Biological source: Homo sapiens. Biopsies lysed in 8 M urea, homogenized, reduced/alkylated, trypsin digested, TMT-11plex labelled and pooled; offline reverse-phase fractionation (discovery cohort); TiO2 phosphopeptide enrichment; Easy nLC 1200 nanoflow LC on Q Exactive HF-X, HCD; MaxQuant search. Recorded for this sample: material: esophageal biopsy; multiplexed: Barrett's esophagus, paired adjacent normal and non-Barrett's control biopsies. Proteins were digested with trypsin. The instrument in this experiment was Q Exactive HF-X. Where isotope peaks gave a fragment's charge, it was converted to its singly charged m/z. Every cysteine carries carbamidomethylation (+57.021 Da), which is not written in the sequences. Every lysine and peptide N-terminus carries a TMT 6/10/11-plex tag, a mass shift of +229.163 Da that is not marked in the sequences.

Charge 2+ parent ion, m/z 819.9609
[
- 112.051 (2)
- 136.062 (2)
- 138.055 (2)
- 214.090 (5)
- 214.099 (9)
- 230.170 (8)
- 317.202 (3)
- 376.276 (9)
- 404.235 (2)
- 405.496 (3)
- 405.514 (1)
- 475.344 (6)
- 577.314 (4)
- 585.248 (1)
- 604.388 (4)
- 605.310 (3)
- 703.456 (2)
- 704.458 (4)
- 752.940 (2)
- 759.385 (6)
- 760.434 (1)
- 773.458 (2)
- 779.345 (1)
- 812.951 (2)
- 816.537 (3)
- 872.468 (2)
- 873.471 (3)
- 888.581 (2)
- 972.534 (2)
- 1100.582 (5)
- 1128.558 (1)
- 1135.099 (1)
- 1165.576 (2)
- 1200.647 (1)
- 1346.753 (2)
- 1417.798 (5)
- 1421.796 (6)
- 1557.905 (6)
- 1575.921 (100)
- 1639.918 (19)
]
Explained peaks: whole tag = 230.170, b1 = 317.202, y1 = 376.276, b2 = 404.235, y2 = 475.344, a4 = 577.314, y3 = 604.388, b4 = 605.310, y4 = 703.456, b6-CH4SO = 759.385, y5 = 816.537, b7-CH4SO = 872.468, b7-CH4SO iso1 = 873.471, b9-CH4SO = 1100.582
First choice: SSSNM(ox)AIVEVK - highly likely, 90%
Modified residues: oxidation on M5; Chemical formula: C64[13C]8H125N15[15N]2O23S; Calculated mass: 1637.9064 Da; Share of listed intensity explained: 25%; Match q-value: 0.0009; From protein: Alpha-2-macroglobulin-like protein 1 (A2ML1, A8K2U0); Position in protein: 1360-1370; Taxon: Homo sapiens; Neutral mass: 1637.907 Da; Residues the ladder does not order: S3-N4, M5-A6